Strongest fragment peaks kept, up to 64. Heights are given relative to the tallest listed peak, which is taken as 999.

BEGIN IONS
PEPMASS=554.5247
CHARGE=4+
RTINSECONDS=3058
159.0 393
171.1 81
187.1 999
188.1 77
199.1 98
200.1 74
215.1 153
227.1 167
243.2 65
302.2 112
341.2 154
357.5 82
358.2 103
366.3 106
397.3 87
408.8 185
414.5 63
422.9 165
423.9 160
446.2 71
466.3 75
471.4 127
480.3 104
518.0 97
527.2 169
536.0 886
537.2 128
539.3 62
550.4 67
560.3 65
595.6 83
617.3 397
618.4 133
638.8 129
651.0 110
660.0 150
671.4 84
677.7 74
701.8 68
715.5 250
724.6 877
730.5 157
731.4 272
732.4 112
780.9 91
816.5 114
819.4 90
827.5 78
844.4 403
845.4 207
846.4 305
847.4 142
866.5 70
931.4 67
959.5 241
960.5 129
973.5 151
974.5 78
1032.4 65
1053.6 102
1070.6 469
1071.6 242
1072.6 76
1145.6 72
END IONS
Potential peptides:
1) GEDPFRTDNLPENLGYHLK (99%)
Chemical formula: C98H147N27O32 | Mass error: -0.4 ppm | Backbone bonds with an ion: 10 of 18 | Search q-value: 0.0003 | Protein: AMP deaminase 1 (AMPD1, P23109) | Location: 191-209 | Observed mass: 2214.070 Da | Stretches of unproven order: G1-E2, P4-N9, H17-K19
Peak assignments:
- a2, 159.0
- b2, 187.1
- y3++, 199.1
- y2-NH3, 243.2
- b3, 302.2
- y3, 397.3
- y7++, 422.9
- y9++, 536.0
- y4, 560.3
- y5, 617.3
- y5 M+1, 618.4
- y16+++, 638.8
- y6, 730.5
- b15-H2O++, 819.4
- y7-NH3, 827.5
- y7, 844.4
- y7 M+1, 845.4
- y8, 973.5
- y8 M+1, 974.5
- b9, 1032.4
- y9-NH3, 1053.6
- y9, 1070.6
- y9 M+1, 1071.6
- b10, 1145.6

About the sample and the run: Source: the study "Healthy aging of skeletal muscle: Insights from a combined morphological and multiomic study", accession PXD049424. The sample was obtained from Homo sapiens. Conditions of this sample: material: skeletal muscle biopsy; clinical group: healthy (no neuromuscular disorder); extract: whole tissue protein lysate, tryptic digest. The digesting enzyme was trypsin. Instrument: Orbitrap Fusion Lumos (fragmentation by HCD). Low-resolution MS/MS; allow 0.5 m/z on fragment masses.